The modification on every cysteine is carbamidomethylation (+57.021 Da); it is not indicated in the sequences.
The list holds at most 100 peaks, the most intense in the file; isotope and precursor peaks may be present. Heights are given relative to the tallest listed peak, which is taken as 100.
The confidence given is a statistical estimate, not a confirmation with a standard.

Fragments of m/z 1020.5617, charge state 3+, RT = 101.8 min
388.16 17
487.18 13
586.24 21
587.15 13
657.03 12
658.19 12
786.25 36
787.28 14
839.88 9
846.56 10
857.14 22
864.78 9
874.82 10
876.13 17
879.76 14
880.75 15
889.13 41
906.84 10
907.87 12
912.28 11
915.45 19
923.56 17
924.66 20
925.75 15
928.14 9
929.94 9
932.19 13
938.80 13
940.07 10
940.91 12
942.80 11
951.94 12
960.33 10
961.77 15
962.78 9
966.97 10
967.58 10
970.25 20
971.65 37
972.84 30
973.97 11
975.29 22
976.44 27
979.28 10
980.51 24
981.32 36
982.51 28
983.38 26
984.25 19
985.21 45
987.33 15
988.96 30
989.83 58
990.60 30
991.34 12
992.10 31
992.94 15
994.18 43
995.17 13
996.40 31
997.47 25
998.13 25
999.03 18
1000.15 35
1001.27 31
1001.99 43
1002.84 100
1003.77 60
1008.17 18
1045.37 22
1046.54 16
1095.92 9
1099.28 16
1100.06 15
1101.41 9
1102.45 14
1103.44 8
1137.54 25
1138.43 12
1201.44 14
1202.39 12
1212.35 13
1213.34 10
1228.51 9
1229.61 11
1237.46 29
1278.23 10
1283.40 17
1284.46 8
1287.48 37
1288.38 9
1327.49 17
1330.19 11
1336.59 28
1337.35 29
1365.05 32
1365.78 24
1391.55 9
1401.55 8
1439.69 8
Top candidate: VTVTPHLGASTVEAQEGVAIEIAEAVVGALK
Assignment confidence: firm, 99%
Could also be: -
PTMs: none | Molecular formula: C135H227N35O45 | Matched intensity: 15% | Backbone bonds with an ion: 9 of 30 | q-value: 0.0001 | Observed mass: 3058.663 Da | Stretches of unproven order: V1-T4, P5-V18, E21-A23, E24-A25, A29-K31
Fragment matches: 388.16 y4, 487.18 y5, 586.24 y6, 786.25 y8, 787.28 y8+i, 889.13 b18²⁺, 924.66 b19²⁺, 981.32 b20²⁺, 1137.54 b23²⁺, 1287.48 b26²⁺, 1330.19 y27²⁺, 1365.05 b28²⁺

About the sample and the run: Peptides were produced with trypsin as the protease. The experiment used CID for fragmentation. Fragments were measured at unit resolution, so match them within 0.5 m/z.